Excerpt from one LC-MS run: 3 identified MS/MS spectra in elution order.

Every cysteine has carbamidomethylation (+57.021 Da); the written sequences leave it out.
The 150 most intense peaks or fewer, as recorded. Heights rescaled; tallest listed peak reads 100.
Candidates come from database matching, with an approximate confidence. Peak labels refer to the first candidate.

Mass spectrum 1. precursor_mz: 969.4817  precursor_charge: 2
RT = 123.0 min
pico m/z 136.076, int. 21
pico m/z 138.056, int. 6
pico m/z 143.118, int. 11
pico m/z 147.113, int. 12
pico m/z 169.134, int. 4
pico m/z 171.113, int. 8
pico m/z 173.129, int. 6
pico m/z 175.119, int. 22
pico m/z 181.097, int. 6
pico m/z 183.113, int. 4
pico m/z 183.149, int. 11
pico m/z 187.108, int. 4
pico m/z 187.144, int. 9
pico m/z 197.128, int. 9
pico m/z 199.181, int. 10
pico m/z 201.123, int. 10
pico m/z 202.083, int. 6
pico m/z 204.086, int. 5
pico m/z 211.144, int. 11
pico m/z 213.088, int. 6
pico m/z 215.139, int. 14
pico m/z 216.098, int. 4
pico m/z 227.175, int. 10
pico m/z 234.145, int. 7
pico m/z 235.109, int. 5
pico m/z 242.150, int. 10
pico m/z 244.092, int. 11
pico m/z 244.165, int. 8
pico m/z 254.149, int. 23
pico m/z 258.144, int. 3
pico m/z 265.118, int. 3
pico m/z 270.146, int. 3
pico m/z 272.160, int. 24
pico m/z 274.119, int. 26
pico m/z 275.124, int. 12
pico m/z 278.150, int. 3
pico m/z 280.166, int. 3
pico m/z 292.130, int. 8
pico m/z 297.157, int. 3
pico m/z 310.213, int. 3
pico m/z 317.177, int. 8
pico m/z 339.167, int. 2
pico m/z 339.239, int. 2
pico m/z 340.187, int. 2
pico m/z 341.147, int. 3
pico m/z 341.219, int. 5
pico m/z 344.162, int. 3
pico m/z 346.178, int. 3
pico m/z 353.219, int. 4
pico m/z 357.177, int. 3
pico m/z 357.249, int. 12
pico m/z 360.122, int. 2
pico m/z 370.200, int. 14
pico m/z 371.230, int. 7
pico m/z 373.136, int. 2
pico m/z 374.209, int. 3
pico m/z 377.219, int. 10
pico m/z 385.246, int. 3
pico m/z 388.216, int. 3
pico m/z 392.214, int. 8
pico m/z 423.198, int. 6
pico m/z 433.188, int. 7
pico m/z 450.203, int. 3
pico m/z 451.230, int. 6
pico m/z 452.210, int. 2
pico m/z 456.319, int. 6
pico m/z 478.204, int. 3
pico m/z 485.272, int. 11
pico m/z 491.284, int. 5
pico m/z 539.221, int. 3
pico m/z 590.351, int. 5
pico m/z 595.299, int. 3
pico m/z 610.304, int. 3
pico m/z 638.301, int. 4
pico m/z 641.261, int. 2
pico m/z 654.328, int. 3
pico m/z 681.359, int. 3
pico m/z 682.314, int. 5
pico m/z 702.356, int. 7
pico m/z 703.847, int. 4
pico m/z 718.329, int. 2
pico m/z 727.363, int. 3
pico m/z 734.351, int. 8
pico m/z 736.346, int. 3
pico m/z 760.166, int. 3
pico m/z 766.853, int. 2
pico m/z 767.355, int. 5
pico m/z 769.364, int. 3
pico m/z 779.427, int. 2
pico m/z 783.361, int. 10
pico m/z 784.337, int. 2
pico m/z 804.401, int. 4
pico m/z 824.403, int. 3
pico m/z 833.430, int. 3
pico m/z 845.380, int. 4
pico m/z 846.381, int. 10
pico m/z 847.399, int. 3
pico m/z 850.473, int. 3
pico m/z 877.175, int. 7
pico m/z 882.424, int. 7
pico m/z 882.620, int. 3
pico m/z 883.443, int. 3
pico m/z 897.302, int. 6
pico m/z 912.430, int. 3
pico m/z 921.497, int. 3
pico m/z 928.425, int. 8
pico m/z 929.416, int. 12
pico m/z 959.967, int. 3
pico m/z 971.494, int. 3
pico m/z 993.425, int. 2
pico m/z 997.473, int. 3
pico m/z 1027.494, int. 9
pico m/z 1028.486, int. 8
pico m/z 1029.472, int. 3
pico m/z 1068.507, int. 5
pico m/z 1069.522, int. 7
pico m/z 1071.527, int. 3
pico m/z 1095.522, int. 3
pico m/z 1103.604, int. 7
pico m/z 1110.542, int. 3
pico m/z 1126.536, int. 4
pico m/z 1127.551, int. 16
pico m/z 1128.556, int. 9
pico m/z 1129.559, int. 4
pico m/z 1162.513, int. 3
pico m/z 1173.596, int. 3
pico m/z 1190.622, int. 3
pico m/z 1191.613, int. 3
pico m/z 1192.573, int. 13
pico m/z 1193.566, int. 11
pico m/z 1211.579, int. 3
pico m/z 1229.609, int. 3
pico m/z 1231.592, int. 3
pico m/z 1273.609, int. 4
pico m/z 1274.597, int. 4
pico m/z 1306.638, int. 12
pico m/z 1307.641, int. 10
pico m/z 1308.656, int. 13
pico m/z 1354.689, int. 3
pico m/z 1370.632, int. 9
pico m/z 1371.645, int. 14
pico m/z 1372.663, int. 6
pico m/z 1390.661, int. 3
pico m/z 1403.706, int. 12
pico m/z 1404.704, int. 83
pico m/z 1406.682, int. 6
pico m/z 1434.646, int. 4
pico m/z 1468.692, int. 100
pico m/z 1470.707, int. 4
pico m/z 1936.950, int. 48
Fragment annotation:
ion	m/z
y1	147.113
y2	234.145
y4	392.214
y5	491.284
y6	590.351
y10	1095.522
y11	1192.573
y17++	912.430
b2	215.139
b3	272.160
b4	385.246
y12-H2O++	638.301
y13-H2O++	718.329
y15-H2O++	824.403
b2-H2O	197.128
b3-H2O	254.149
a2	187.144
a3	244.165
a4	357.249
precursor-H2O++	959.967
precursor	1936.950
Best match: ITGIVCTPDM(ox)GWVVSASK via the M+1 peak
Assignment confidence: good
Source protein: Putative wd-repeat protein (A0A3Q0KGU6) | Taxon: Schistosoma mansoni

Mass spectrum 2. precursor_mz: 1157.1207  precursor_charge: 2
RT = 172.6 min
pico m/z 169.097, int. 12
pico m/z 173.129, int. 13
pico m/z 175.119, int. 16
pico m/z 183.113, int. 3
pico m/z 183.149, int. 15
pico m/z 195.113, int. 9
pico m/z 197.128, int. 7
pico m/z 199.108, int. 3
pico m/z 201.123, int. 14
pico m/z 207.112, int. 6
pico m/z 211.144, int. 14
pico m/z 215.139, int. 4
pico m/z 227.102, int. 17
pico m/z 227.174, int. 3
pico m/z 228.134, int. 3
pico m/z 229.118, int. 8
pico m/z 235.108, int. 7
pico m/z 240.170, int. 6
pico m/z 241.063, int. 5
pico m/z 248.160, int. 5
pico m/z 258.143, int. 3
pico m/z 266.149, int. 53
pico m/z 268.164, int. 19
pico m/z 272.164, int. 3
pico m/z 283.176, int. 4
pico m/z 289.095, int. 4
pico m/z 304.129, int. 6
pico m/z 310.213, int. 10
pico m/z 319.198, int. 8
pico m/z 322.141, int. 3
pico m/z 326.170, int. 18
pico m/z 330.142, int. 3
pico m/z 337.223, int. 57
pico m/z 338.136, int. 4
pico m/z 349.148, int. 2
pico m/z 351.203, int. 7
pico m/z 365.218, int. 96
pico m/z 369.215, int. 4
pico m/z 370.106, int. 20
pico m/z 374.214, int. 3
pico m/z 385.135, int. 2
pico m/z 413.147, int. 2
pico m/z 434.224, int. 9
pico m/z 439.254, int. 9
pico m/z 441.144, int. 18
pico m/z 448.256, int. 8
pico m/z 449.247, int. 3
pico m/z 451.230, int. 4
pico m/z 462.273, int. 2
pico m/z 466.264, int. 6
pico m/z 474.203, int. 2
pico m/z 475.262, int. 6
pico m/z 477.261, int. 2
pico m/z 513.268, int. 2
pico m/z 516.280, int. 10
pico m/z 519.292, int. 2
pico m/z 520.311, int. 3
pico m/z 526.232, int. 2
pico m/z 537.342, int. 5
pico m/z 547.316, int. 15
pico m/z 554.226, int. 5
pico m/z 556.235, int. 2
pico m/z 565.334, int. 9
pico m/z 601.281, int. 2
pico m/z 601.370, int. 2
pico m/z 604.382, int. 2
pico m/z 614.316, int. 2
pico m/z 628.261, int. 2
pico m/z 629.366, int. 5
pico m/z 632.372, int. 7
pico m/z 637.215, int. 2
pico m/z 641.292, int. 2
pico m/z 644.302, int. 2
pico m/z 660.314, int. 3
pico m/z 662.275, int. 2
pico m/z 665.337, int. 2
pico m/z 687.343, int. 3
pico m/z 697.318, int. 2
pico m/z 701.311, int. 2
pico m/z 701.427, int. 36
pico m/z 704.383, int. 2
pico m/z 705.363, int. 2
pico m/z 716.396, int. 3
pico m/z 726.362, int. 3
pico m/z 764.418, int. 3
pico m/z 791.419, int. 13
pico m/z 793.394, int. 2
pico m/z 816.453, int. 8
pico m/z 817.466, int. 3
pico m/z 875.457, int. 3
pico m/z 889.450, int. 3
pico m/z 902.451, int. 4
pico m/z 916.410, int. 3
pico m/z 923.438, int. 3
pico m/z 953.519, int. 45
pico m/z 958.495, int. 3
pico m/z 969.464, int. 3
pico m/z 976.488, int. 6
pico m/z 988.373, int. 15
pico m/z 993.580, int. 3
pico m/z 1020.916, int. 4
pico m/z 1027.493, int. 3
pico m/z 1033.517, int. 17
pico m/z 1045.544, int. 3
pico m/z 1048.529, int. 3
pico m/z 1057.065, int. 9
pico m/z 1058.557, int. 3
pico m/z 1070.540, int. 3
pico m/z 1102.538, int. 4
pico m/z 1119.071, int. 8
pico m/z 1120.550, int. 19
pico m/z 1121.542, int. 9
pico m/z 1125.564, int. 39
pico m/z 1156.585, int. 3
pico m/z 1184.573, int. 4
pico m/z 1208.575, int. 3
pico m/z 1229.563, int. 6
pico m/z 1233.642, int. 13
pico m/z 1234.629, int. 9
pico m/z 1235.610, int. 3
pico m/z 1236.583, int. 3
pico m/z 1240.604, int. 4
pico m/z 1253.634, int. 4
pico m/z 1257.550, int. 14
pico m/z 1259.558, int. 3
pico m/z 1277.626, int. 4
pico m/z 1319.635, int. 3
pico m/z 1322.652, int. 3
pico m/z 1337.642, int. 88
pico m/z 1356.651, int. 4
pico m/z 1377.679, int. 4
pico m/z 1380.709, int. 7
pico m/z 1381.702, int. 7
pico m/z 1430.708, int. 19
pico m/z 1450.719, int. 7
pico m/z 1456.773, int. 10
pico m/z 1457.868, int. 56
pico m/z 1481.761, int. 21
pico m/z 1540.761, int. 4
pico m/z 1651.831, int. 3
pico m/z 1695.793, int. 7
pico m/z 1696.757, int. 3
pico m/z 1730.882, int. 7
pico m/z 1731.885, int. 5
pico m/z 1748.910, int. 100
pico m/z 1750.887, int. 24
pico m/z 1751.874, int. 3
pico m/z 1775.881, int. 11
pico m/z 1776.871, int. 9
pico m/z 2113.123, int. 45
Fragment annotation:
ion	m/z
y1	175.119
y3	374.214
y4	475.262
y6	701.427
y7	816.453
y8	953.519
y10	1125.564
y12	1337.642
y13	1450.719
y16	1775.881
b2	197.128
b3	310.213
b7	764.418
y12-H2O	1319.635
y12-H2O++	660.314
b5-H2O	520.311
int VEP	326.170
int PDGD	385.135
int PIVE	439.254
y16 13C	1776.871
Best match: VPIVEPEVLPDGDHDLLTAQR
Assignment confidence: good
Source protein: Fructose-bisphosphate aldolase (P53442) | Taxon: Schistosoma mansoni

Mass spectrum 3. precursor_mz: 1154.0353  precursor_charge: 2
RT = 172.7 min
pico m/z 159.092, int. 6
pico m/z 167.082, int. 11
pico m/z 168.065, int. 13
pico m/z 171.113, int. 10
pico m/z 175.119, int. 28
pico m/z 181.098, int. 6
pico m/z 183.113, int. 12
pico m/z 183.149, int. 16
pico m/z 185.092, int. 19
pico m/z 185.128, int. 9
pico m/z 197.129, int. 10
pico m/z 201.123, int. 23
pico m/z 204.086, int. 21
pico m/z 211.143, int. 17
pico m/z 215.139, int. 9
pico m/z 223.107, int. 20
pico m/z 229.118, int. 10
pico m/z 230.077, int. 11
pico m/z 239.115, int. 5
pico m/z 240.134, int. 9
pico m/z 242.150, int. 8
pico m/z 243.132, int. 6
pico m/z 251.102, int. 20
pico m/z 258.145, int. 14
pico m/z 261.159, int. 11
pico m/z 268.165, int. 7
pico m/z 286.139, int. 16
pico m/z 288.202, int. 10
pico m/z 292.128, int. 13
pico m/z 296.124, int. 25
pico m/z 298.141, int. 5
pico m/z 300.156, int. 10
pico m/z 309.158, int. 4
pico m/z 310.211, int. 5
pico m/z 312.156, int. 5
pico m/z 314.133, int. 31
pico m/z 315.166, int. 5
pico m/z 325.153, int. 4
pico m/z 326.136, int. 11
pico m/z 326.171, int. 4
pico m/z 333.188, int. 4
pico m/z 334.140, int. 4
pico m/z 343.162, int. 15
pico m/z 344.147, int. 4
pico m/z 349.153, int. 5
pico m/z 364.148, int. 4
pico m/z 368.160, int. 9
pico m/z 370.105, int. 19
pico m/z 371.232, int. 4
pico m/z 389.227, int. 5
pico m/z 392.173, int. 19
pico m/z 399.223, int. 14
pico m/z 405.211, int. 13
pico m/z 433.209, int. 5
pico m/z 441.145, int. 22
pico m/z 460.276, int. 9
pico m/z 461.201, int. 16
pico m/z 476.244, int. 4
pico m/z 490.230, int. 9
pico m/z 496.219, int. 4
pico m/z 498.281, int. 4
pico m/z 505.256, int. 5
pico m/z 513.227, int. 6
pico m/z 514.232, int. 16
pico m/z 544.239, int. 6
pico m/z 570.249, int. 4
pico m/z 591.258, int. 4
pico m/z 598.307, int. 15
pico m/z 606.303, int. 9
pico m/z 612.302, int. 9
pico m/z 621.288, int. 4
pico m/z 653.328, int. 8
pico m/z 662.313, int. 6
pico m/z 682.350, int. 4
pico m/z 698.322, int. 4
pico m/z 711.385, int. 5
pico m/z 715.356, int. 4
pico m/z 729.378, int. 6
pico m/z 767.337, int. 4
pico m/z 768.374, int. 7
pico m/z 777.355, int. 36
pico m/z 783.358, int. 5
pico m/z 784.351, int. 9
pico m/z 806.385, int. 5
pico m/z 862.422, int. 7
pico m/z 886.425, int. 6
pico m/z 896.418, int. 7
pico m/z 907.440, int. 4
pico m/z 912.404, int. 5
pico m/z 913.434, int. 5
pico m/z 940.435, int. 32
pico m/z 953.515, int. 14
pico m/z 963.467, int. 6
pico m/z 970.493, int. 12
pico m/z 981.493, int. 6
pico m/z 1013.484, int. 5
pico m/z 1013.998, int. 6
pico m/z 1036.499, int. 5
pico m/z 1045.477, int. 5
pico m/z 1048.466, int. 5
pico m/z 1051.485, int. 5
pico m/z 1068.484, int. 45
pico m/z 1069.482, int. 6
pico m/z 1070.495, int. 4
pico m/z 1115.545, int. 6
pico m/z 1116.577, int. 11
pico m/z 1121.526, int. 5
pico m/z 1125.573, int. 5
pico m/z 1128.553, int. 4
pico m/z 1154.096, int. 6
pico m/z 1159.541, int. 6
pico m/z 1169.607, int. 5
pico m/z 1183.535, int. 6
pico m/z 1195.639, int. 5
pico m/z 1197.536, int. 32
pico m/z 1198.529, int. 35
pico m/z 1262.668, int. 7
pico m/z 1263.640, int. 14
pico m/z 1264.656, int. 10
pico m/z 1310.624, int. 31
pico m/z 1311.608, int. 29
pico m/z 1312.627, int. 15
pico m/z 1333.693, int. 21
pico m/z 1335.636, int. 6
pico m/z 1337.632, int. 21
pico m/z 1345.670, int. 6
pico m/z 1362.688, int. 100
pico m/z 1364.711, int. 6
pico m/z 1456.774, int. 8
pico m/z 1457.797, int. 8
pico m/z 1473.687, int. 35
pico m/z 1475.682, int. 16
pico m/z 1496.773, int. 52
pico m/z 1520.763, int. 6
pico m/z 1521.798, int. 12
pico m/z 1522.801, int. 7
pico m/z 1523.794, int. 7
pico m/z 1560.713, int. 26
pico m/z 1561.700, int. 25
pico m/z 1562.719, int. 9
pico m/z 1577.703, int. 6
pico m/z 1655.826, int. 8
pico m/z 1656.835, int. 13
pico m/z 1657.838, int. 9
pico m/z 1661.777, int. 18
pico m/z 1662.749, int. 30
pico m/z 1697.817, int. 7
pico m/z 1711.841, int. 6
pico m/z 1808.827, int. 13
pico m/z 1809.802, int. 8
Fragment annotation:
ion	m/z
y1	175.119
y3	392.173
y4	505.256
y5	606.303
y7	777.355
y8	940.435
y9	1068.484
y10	1197.536
y11	1310.624
y12	1473.687
y13	1560.713
y14	1661.777
y15	1808.827
b2	185.128
y15-NH3++	896.418
int PSE-H2O	296.124
int PSE	314.133
int QYG	349.153
int SEF	364.148
int PSEF	461.201
y9 13C	1069.482
y10 13C	1198.529
Best match: LAPSEFTSYLEQYGNTICGR via the M+1 peak
Assignment confidence: firm
Source protein: Protein MEMO1 (A0A3Q0KTB5) | Taxon: Schistosoma mansoni

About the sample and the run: The sample was obtained from Schistosoma mansoni. Recorded for this sample: material: male head; time: adult, 45 days after mouse infection; sex: male. The protease used was trypsin.